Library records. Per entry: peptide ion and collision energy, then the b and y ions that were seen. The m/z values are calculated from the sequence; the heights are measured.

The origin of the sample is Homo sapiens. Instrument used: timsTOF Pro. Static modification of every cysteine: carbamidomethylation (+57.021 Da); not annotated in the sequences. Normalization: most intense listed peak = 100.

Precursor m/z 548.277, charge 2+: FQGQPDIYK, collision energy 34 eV
(276.134,26%) (b2)
(310.176,26%) (y2)
(423.260,23%) (y3)
(635.340,100%) (y5)
(820.420,33%) (y7)
(948.479,14%) (y8)

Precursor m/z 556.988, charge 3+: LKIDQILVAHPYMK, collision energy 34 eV
(441.217,71%) (y3)
(479.763,100%) (y8++)
(538.269,47%) (y4)
(598.356,72%) (b5)
(675.328,64%) (y5)
(711.440,43%) (b6)
(746.365,64%) (y6)
(845.434,53%) (y7)
(958.518,72%) (y8)
(994.630,36%) (b9)
(1199.661,18%) (y10)
(1228.741,6%) (b11)
(1314.688,18%) (y11)

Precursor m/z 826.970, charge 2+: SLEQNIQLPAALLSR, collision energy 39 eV
(262.151,17%) (y2)
(375.235,24%) (y3)
(458.225,5%) (b4)
(488.319,18%) (y4)
(559.356,17%) (y5)
(572.267,17%) (b5)
(630.393,11%) (y6)
(685.352,51%) (b6)
(727.446,100%) (y7)
(813.410,20%) (b7)
(840.530,37%) (y8)
(926.494,19%) (b8)
(968.589,28%) (y9)
(1081.673,21%) (y10)
(1165.621,7%) (b11)
(1195.716,12%) (y11)
(1278.705,10%) (b12)

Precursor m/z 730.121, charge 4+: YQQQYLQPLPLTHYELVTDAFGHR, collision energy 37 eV
(294.156,34%) (y5++)
(369.199,8%) (y3)
(420.188,43%) (b3)
(516.268,19%) (y4)
(548.246,43%) (b4)
(587.305,19%) (y5)
(702.332,28%) (y6)
(711.310,100%) (b5)
(722.852,37%) (y12++)
(773.376,40%) (y13++)
(803.379,45%) (y7)
(824.394,54%) (b6)
(829.918,27%) (y14++)
(878.444,87%) (y15++)
(902.448,4%) (y8)
(934.986,46%) (y16++)
(952.452,17%) (b7)
(983.513,55%) (y17++)
(1015.532,31%) (y9)
(1047.542,39%) (y18++)
(1144.575,20%) (y10)
(1162.589,33%) (b9)
(1307.638,17%) (y11)

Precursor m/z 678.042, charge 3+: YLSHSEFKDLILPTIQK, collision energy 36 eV
(388.255,86%) (y3)
(489.303,67%) (y4)
(501.246,55%) (b4)
(554.259,90%) (b9++)
(586.356,50%) (y5)
(667.343,82%) (b11++)
(699.440,61%) (y6)
(717.320,58%) (b6)
(723.885,100%) (b12++)
(812.524,36%) (y7)
(822.935,60%) (b14++)
(834.970,45%) (y14++)
(864.389,51%) (b7)
(878.486,57%) (y15++)
(879.477,32%) (b15++)
(925.608,50%) (y8)
(992.484,51%) (b8)
(1040.635,37%) (y9)
(1107.510,38%) (b9)
(1315.798,34%) (y11)